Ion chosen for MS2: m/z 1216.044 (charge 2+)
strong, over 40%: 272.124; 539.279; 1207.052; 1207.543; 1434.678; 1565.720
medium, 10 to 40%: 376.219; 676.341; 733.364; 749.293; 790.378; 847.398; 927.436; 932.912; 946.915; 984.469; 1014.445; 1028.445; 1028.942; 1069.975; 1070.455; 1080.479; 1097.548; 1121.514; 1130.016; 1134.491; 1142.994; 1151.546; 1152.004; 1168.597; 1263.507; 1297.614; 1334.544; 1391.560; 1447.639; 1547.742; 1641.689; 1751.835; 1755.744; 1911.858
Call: GDVFTC[+57.0215]SVMHEALH[+57.0215]NHYTQK (prob. 65%); or GDVFTC[+57.0215]SVMHEALHNH[+57.0215]YTQK (prob. 25%)
Localization is not certain.
Measured neutral mass: 2430.073 Da
Fragment annotation under the best match: y3 376.219, y4 539.279, y5 676.341, y6 790.378, y7 984.469, y8 1097.548, y9 1168.597, y10 1297.614, y11 1434.678, y12 1565.720, y14 1751.835, y15 1911.858, y17^2+ 1080.479, y18^2+ 1130.016, b3 272.124, b10 1134.491, b11 1263.507, b12 1334.544, b13 1447.639, b14 1641.689, b15 1755.744, b16^2+ 946.915, b17^2+ 1028.445, b19^2+ 1142.994, y9-NH3 1151.546, y12-H2O 1547.742, y18-NH3^2+ 1121.514, b7-H2O 749.293, b18-H2O^2+ 1069.975, b18-NH3^2+ 1070.455, parent-H2O^2+ 1207.052, parent-NH3^2+ 1207.543, b17^2+ 13C 1028.942

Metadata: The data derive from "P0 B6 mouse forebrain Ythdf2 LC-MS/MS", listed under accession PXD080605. In terms of species, the sample is from Mus musculus. The study identifies proteins that interact with the m6A reader Ythdf2 in newborn (P0) mouse forebrain, and asks how m6A loss changes these interactions. Forebrain lysates from Mettl14 Nestin-Cre conditional knockout and wild-type mice were immunoprecipitated with an anti-Ythdf2 antibody or with control IgG, and the bound proteins were analysed by LC-MS/MS. The sample: strain: C57BL/6; material: forebrain; time: postnatal day 0; genotype: Mettl14 conditional knockout (Nestin-Cre); treatment: Ythdf2 antibody pull-down; extract: co-immunoprecipitation, in-gel digest. Protease: trypsin. Measured on Q Exactive Plus (HCD).